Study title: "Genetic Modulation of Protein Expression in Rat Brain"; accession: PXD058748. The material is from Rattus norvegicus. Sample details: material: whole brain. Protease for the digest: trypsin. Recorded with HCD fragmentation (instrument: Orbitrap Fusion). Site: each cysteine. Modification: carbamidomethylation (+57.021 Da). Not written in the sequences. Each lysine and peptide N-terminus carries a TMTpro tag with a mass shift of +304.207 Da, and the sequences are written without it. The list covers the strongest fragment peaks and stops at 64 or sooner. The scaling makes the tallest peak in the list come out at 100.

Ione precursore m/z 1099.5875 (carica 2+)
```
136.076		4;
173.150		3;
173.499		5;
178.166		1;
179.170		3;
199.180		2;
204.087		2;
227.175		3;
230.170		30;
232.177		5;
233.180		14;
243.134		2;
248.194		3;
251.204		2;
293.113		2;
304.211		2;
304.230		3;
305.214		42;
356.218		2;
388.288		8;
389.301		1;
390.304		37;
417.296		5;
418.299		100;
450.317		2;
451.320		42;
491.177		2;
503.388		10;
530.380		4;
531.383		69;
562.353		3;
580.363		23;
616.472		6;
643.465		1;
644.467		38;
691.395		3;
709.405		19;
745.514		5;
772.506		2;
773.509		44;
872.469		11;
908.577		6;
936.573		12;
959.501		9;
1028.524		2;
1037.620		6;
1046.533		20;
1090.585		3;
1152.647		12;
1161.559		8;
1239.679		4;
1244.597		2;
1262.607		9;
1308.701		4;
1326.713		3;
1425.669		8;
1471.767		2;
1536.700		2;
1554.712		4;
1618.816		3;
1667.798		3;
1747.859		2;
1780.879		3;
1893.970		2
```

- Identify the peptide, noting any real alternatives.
  LLLEYTDSSYEEK
Confidence in the match: very high

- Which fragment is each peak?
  {"451.32": "y1 +K", "580.36": "y2 +E", "709.41": "y3 +E", "872.47": "y4 +Y", "959.50": "y5 +S", "1046.53": "y6 +S", "1161.56": "y7 +D", "1262.61": "y8 +T", "1425.67": "y9 +Y", "1554.71": "y10 +E", "1667.80": "y11 +L", "1780.88": "y12 +L", "418.30": "b1 +L", "531.38": "b2 +L", "644.47": "b3 +L", "773.51": "b4 +E", "936.57": "b5 +Y", "1037.62": "b6 +T", "1152.65": "b7 +D", "1239.68": "b8 +S", "1326.71": "b9 +S", "1618.82": "b11 +YE", "1747.86": "b12 +E", "562.35": "y2-18", "691.40": "y3-18", "1028.52": "y6-18", "1244.60": "y8-18", "1536.70": "y10-18", "1308.70": "b9-18", "1471.77": "b10-18", "390.30": "a1", "503.39": "a2", "616.47": "a3", "745.51": "a4", "908.58": "a5", "1090.59": "precursor-18^2+", "199.18": "int. LL-28", "227.18": "int. LL", "243.13": "int. LE", "293.11": "int. EY", "356.22": "int. LLE", "136.08": "imm Y", "305.21": "tag ion"}